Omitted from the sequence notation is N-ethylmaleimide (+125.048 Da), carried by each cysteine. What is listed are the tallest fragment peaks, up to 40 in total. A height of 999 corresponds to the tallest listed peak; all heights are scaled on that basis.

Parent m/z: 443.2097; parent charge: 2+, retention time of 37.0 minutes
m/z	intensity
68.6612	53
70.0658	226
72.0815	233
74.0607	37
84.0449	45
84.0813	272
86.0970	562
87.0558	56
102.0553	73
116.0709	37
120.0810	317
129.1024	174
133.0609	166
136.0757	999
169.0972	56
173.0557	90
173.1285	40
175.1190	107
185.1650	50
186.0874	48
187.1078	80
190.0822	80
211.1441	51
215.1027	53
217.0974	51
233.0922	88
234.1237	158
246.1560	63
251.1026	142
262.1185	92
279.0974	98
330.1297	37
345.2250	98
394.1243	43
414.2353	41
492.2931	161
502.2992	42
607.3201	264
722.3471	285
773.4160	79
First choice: YDDFVAR (high, 99%)
Error: +2.3 ppm
Intensity explained: 50%
Cleavages seen: 6 of 6
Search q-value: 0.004
Protein: Aldehyde dehydrogenase domain-containing protein (alh-1, Q20780)
Location: 325-331
Neutral mass: 884.405 Da
Fragment matches: 175.1190 = y1 | 246.1560 = y2 | 345.2250 = y3 | 492.2931 = y4 | 607.3201 = y5 | 722.3471 = y6 | 279.0974 = b2 | 394.1243 = b3 | 251.1026 = a2 | 72.0815 = V immonium | 120.0810 = F immonium | 136.0757 = Y immonium

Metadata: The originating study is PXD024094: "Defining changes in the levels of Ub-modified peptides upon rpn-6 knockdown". Organism: Caenorhabditis elegans. Study of how proteasome loss changes ubiquitinated peptides in young adult Caenorhabditis elegans. Day-5 adult worms were fed control vector RNAi or rpn-6 RNAi, and diGly-modified peptides were enriched and quantified label-free. Worms lysed in urea, trypsin digested, diGly (K-ε-GG) antibody enrichment of Ub-peptides, C18 StageTip cleanup, label-free LC-MS/MS on Q Exactive Plus. Conditions of this sample: material: whole worms; genotype: wild type; time: day 5 of adulthood; extract: diGly (K-ε-GG) peptide enrichment; treatment: vector RNAi (control). Digestion protease: trypsin. The fragmentation method was HCD.